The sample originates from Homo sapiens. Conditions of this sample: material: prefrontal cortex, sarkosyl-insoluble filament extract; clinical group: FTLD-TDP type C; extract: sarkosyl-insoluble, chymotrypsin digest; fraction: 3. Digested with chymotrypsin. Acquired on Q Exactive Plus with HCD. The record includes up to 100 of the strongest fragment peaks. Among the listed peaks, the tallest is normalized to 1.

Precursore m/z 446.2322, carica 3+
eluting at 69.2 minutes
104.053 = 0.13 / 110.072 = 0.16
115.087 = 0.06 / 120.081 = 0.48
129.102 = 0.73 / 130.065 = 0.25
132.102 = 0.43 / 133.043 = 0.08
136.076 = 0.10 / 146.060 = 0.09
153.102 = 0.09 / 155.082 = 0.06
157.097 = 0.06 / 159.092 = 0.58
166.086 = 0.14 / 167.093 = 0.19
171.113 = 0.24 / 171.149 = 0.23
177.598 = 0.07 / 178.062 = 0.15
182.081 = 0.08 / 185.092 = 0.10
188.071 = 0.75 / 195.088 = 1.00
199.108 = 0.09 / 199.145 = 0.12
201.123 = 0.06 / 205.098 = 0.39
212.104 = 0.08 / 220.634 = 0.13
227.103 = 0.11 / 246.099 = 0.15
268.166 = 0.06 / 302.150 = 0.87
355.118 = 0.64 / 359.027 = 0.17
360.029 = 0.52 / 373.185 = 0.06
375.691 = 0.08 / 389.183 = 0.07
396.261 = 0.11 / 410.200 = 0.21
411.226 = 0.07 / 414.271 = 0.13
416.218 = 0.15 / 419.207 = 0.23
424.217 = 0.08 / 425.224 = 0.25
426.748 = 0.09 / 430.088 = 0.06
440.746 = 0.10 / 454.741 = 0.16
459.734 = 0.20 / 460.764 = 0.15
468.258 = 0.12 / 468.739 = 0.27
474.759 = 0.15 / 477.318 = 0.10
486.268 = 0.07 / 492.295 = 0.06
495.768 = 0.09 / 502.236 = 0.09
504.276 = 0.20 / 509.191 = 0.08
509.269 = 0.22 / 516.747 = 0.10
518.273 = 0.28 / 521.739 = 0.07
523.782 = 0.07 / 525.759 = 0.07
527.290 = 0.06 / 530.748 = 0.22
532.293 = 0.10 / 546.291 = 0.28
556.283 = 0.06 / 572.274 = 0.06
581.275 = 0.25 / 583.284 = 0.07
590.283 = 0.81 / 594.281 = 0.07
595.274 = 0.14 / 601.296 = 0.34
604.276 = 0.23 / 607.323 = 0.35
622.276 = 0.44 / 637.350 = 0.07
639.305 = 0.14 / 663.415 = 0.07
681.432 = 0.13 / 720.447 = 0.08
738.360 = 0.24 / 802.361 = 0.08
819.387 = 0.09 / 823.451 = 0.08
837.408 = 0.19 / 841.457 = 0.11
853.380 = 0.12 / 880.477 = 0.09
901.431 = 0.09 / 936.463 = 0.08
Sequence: GHC(+57.02)PGLKVVSPW (prob. 99%)
Modifications: carbamidomethylation on C3
Calculated monoisotopic mass: 1335.6758 Da
Share of listed intensity explained: 32%
Backbone bonds with an ion: 9 of 11
Protein's organism: Homo sapiens
Order taken from the database: G1-H2, P4-G5
Assigned peaks: b2 195.09 | y2 302.15 | b3 355.12 | imm. W 159.09 | b6 622.28 | y1 205.10 | b10^2+ 518.27 | b8^2+ 425.22 | b10-H2O^2+ 509.27 | a2 167.09 | imm. H 110.07 | b8-H2O^2+ 416.22 | b3^2+ 178.06 | b9^2+ 474.76 | internal KVVS 414.27 | internal PGLK 396.26 | imm. C(cam) 133.04 | b7^2+ 375.69 | b5 509.19 | a6 594.28 | y3 389.18 | internal PGL 268.17